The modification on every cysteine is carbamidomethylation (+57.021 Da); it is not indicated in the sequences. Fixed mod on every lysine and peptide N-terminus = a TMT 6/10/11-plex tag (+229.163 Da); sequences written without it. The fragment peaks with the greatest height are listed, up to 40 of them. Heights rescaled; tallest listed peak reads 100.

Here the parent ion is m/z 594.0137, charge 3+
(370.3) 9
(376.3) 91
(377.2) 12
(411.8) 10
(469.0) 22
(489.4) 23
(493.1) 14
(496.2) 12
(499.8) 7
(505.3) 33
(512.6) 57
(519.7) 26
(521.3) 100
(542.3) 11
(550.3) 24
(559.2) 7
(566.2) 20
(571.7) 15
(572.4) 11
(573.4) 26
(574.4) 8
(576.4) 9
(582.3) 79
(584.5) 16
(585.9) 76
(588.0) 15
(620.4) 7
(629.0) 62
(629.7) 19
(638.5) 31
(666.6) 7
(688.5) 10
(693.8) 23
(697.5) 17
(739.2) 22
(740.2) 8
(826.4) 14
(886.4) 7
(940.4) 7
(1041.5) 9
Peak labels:
m/z 376.3: y1 +K
m/z 505.3: y2 +E
m/z 739.2: y4 +FS
m/z 370.3: y4^2+
m/z 542.3: y7^2+ +ENT
m/z 584.5: b3 +QIL
m/z 697.5: b4 +L
m/z 826.4: b5 +E
m/z 940.4: b6 +N
m/z 1041.5: b7 +T
m/z 521.3: b7^2+
m/z 638.5: b9^2+ +FS
m/z 411.8: y5-18^2+
m/z 512.6: b7-18^2+
m/z 585.9: b8-18^2+
m/z 377.2: y1 isotope
m/z 740.2: y4 isotope
Peptide matches:
- QILLENTFSEK | 99%
Formula: C75[13C]8H136N16[15N]2O24 | Monoisotopic mass: 1779.0184 Da | Precursor mass error: +0.5 ppm | Bonds covered: 7 of 10 | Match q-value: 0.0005

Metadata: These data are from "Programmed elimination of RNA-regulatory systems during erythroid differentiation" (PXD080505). Species listed for the study: Homo sapiens and Mus musculus. The study asks how the CTLH (GID) ubiquitin ligase complex, directed by YPEL5, eliminates RNA-regulatory proteins during late erythropoiesis. These runs are the 12 basic reversed-phase fractions of one TMT-multiplexed proteomics experiment on sorted blood reticulocytes, apparently comparing mice deficient in UBE2H or MAEA (CTLH pathway components) with controls. Sample conditions: material: sorted blood reticulocytes; method: TMT multiplexed, SPS-MS3 with FAIMS; fraction: BPRP fraction 11. The sample was digested using trypsin. Fragmented by CID. MS2 resolution: low (0.5 m/z tolerance).